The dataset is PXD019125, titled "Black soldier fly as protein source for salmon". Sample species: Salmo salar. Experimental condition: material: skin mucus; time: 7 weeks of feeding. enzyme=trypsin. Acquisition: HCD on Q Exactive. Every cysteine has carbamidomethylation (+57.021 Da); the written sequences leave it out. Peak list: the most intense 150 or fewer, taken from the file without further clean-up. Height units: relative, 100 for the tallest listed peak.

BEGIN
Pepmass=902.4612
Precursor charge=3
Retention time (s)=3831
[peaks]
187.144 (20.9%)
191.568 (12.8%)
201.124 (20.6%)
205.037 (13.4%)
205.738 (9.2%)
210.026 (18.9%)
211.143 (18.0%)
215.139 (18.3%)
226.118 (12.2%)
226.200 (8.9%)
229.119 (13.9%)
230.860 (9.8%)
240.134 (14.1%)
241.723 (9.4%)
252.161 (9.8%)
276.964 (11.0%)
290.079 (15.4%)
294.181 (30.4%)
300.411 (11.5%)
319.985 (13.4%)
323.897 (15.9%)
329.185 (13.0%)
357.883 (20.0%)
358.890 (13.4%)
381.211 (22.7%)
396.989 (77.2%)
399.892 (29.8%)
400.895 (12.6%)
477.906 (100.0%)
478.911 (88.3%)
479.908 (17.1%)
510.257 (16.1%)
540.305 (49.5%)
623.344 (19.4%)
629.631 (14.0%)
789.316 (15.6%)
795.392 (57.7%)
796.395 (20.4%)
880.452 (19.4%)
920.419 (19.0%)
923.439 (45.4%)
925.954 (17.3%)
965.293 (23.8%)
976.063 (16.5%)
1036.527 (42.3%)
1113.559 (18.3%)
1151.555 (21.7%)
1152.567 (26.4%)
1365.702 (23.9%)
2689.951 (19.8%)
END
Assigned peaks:
  294.181 y2 +FK
  381.211 y3 +S
  510.257 y4 +E
  623.344 y5 +L
  795.392 y7 +GD
  923.439 y8 +Q
  1036.527 y9 +L
  1151.555 y10 +D
  1365.702 y12 +TL
  215.139 b2 +LT
  920.419 b8
  187.144 a2
  540.305 internal-PLTLD
  796.395 y7 13C
  1152.567 y10 13C
Matches: {"LTLMCETAPLPLTLDLQGDLESFK": 0.90}
Mods: only the fixed ones; Precursor mass error: -3.2 ppm; Share of listed intensity explained: 37%; Bond coverage: 11 of 23; Measured neutral mass: 2704.362 Da